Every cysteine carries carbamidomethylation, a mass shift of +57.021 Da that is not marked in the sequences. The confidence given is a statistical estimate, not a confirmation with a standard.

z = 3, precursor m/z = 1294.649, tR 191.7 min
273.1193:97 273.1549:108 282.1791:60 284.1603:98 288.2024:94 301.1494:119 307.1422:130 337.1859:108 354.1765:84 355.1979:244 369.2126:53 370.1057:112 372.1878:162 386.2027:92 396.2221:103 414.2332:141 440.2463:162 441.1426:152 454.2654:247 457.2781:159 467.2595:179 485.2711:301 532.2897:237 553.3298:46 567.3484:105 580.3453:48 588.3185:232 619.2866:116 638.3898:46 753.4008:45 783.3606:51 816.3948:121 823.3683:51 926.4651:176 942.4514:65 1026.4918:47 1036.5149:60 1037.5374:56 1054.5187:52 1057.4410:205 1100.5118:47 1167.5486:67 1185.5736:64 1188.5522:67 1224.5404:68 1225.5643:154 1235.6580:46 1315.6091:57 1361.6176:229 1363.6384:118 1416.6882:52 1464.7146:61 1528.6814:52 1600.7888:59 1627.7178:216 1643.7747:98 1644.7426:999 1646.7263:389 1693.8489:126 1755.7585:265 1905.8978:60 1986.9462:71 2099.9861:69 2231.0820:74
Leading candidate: ALSGGVLPVSAVLADDSVMLTIQPGEHGSTYGGNPLACK
Assignment confidence: 90%
Runners-up: -
PTMs: only the fixed ones | Formula: C168H273N45O56S2 | Calculated monoisotopic mass: 3880.9339 Da | Backbone bonds with an ion: 11 of 38 | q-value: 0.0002 | Precursor neutral mass: 3880.925 Da | Residues whose order the peaks leave open: A1-G5, L7-V18, T21-Q23, P24-E26, H27-G28, S29-Y31, G32-N34, P35-A37, C38-K39
Explained peaks:
  282.1791 int. PLA
  284.1603 int. PVS
  301.1494 int. SGGV
  307.1422 y2
  355.1979 int. PVSA
  386.2027 b5
  396.2221 int. IQPG
  440.2463 int. TIQP
  454.2654 int. PVSAV
  457.2781 a6
  467.2595 b6-H2O
  485.2711 b6
  567.3484 int. PVSAVL
  580.3453 b7-H2O
  588.3185 y5
  816.3948 y8
  1167.5486 y11
  1315.6091 y25-NH3^2+
  1361.6176 y13
  1627.7178 y16-NH3
  1644.7426 y16
  1755.7585 y17-NH3
  1986.9462 y19
  2099.9861 y20
  2231.0820 y21

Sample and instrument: Sample organism: Schistosoma mansoni. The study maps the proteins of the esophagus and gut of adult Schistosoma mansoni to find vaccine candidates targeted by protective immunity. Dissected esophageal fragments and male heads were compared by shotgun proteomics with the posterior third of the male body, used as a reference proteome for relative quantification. Recorded for this sample: material: male posterior third (back end); time: adult, 45 days after mouse infection; sex: male. Digestion enzyme: trypsin.